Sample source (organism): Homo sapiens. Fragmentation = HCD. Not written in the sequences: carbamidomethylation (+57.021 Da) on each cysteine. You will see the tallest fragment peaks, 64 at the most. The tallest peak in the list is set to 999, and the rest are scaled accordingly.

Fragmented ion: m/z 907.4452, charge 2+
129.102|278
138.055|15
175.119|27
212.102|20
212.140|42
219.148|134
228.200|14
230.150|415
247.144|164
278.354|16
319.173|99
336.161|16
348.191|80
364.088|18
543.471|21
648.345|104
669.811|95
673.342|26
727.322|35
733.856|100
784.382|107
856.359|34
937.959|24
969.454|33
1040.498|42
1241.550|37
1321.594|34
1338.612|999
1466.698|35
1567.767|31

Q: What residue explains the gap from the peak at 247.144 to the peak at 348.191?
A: For a gap of 101.047, the match is threonine (T), with residue mass 101.048.

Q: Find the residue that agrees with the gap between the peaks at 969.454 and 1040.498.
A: The gap comes to 71.044. The residue that fits is alanine (A), residue mass 71.037.

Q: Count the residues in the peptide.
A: The peptide is 16 residues long.

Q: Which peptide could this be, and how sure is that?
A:
  FVTKPNSALESCSFAR (confidence 99%)

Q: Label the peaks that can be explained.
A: y1 (175.119), int(PN) (212.102), int(TK-H2O) (212.140), a2 (219.148), int(TK) (230.150), b2 (247.144), b3 (348.191), y12++ (669.811), y6 (727.322), y13++ (733.856), y14++ (784.382), y7 (856.359), y8 (969.454), y9 (1040.498), y11 (1241.550), y12-NH3 (1321.594), y12 (1338.612), y13 (1466.698), y14 (1567.767)

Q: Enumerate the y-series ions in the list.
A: y1, y6, y7, y8, y9, y11, y12, y13 and y14.

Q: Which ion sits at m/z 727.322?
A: For m/z 727.322, the assignment is y6: the last 6 residues (SCSFAR), charge 1+.

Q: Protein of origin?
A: Ran GTPase-activating protein 1 (RANGAP1, P46060), residues 562 to 577.